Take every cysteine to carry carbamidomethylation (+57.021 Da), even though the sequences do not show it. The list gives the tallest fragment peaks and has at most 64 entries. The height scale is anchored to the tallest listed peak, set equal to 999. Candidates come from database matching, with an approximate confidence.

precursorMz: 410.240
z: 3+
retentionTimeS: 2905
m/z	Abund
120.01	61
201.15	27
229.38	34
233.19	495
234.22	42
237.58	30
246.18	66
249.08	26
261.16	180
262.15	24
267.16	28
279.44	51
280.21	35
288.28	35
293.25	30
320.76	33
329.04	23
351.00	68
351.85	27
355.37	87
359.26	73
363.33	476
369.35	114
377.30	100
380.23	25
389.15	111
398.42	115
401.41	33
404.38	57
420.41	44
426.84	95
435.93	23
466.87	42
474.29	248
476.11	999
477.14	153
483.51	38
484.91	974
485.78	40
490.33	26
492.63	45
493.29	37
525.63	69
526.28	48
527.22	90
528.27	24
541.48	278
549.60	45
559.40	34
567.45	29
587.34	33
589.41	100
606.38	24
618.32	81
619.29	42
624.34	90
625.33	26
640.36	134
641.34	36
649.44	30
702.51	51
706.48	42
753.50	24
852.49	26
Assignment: FIEHLISTLR
Certainty: 99%
Formula: C57H93N15O15; Monoisotopic mass: 1227.6976 Da; Explained intensity: 58%; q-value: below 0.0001; Species: Cutibacterium granulosum; Precursor neutral mass: 1227.698 Da; Order taken from the database: L9-R10
Peak assignments: 233.19 is a2; 261.16 is b2; 288.28 is y2; 320.76 is b5(2+); 377.30 is b6(2+); 389.15 is y3; 420.41 is y7(2+); 476.11 is y4; 477.14 is y4+i; 484.91 is y8(2+); 527.22 is b4; 528.27 is b4+i; 541.48 is y9(2+); 589.41 is y5; 640.36 is b5; 641.34 is b5+i; 702.51 is y6; 753.50 is b6

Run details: The sample under study is from Cutibacterium granulosum DSM 20700. Enzymatic digestion was performed using trypsin. Instrument used: Orbitrap Fusion Lumos. Fragmentation used: CID. Low-resolution MS/MS; allow 0.5 m/z on fragment masses.